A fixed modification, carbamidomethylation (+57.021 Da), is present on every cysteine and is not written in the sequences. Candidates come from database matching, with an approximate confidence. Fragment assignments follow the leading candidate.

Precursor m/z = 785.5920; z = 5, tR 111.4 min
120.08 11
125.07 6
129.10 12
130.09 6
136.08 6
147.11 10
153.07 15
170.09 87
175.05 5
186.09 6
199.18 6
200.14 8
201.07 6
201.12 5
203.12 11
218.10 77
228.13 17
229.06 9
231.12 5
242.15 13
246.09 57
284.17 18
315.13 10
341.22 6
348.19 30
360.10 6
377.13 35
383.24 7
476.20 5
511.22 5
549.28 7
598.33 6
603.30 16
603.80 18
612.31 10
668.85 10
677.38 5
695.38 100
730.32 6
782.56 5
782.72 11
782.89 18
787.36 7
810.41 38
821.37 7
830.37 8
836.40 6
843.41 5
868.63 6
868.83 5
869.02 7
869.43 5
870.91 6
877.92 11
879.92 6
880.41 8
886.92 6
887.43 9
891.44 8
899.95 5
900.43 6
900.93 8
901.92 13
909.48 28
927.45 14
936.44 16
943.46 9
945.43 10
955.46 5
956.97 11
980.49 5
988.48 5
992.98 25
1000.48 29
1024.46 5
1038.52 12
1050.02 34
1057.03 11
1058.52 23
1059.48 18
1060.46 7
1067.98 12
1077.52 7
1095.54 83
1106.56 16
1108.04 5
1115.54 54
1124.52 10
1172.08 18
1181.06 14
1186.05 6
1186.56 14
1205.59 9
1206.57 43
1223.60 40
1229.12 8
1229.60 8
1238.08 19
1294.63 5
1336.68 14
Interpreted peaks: 129.10 = y1-H2O, 130.09 = y1-NH3, 136.08 = imm(Y), 147.11 = y1, 186.09 = int QG, 200.14 = int LN-CO, 201.12 = int SL, 203.12 = int MV-CO, 218.10 = a2, 228.13 = int LN, 229.06 = b2-NH3, 231.12 = int MV, 242.15 = int IQ, 246.09 = b2, 284.17 = y2, 315.13 = int QGE, 341.22 = int ILN, 348.19 = y6++, 360.10 = b3-NH3, 377.13 = b3, 383.24 = y3, 476.20 = b4, 549.28 = int PSQVH, 598.33 = y5, 603.30 = y11-H2O++, 603.80 = y11-NH3++, 612.31 = y11++, 668.85 = y12++, 677.38 = y6-H2O, 695.38 = y6, 810.41 = y7, 909.48 = y8, 1024.46 = b17++, 1038.52 = y9, 1067.98 = b18++, 1077.52 = y10-H2O, 1095.54 = y10, 1124.52 = b19++, 1181.06 = b20++, 1205.59 = y11-H2O, 1206.57 = y11-NH3, 1223.60 = y11, 1238.08 = b21++, 1294.63 = b22++, 1336.68 = y12
Top candidate: NMMVSLSPDRTNQHCYISILNIIQGEVDPSQVHK
Confidence: 99%
Mods: only the fixed ones | Elemental formula: C167H271N49O54S3 | Backbone bonds with an ion: 19 of 33 | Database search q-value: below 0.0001 | Protein: Tubulin gamma chain (LOC113497039, A0A7E5VVX2) | Residues whose order the peaks leave open: N1-M2, S5-I17, S30-Q31

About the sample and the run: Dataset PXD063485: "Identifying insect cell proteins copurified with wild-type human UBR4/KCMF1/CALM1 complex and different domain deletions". Source organism: Trichoplusia ni. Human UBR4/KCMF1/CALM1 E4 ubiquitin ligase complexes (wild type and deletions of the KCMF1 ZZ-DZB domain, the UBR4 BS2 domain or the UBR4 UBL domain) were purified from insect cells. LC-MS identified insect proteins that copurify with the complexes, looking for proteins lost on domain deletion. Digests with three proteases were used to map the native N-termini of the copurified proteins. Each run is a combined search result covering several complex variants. Proteolysis was carried out with trypsin. Data were collected with HCD fragmentation on Orbitrap Exploris 480.